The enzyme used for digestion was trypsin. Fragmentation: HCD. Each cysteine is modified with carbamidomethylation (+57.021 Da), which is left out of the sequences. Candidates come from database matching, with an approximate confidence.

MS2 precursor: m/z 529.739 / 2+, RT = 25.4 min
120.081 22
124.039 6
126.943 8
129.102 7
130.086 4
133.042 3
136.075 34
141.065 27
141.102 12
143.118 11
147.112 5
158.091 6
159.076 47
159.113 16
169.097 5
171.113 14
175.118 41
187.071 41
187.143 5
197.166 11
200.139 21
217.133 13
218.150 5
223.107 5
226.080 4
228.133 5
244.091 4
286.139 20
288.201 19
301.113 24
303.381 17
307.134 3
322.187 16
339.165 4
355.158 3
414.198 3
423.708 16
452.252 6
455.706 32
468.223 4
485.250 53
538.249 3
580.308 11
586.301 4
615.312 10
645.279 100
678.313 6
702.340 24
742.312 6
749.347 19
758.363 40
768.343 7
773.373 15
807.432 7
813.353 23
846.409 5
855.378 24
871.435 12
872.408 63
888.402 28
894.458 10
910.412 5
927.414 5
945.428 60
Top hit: GENLCYFR [confident, 99%]
Modifications: only the fixed ones | Chemical formula: C46H67N13O14S | Bonds covered: 6 of 7 | Neutral mass: 1057.463 Da
Fragment annotation:
120.08 → imm F
133.04 → imm C(cam)
136.08 → imm Y
158.09 → y1-NH3
159.08 → a2
175.12 → y1
187.07 → b2
200.14 → int(NL-CO)
226.08 → int(EN-H2O)
228.13 → int(NL)
244.09 → int(EN)
301.11 → b3
322.19 → y2
414.20 → b4
468.22 → y3-NH3
485.25 → y3
645.28 → y4
758.36 → y5
855.38 → y6-NH3
872.41 → y6
Probable second peptide in the scan: LGDASYSFAK, 2+, precursor 529.76. Ions: y1 147.11, b2 171.11, y2 218.15, b3 286.14, y4 452.25, y5 615.31, y6 702.34, y8 888.40, y9 945.43